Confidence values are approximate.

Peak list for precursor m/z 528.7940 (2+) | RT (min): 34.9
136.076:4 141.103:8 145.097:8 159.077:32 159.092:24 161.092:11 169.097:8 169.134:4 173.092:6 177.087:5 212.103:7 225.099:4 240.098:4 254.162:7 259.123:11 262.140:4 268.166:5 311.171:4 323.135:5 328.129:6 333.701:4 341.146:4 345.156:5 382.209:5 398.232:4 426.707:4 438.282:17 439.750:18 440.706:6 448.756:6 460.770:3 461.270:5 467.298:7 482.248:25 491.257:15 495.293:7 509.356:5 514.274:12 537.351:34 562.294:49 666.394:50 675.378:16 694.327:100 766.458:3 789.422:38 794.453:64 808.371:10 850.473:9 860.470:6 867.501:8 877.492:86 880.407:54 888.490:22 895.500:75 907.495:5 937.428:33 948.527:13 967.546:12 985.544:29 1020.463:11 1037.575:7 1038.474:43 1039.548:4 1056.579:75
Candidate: APVNIAGSRTA
Conf.: 0.99
Modifications: none
Calculated mass: 1055.5724 Da
Precursor error: +1.0 ppm
Taxon: Homo sapiens
Measured neutral mass: 1055.573 Da
Order taken from the database: G7-A11
Identified fragments: 141.103 (a2) | 169.097 (b2) | 173.092 (y2-H2O) | 268.166 (b3) | 382.209 (b4) | 467.298 (a5) | 491.257 (y5) | 495.293 (b5) | 562.294 (y6) | 675.378 (y7) | 789.422 (y8) | 888.490 (y9) | 985.544 (y10) | 1056.579 (p)
Probable second peptide in the scan: RPALVEQTAA (2+), giving 161.092 (y2) | 254.162 (b2) | 262.140 (y3) | 438.282 (b4) | 537.351 (b5) | 666.394 (b6) | 794.453 (b7) | 895.500 (b8)

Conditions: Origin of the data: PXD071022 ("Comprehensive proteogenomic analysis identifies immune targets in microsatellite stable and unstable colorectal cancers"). Sample: Homo sapiens. Recorded for this sample: material: primary tumor tissue (colon); clinical group: colorectal adenocarcinoma; extract: HLA class I peptides (W6/32 immunoprecipitation). Sample preparation did not include digestion with a protease. Run on Orbitrap Ascend.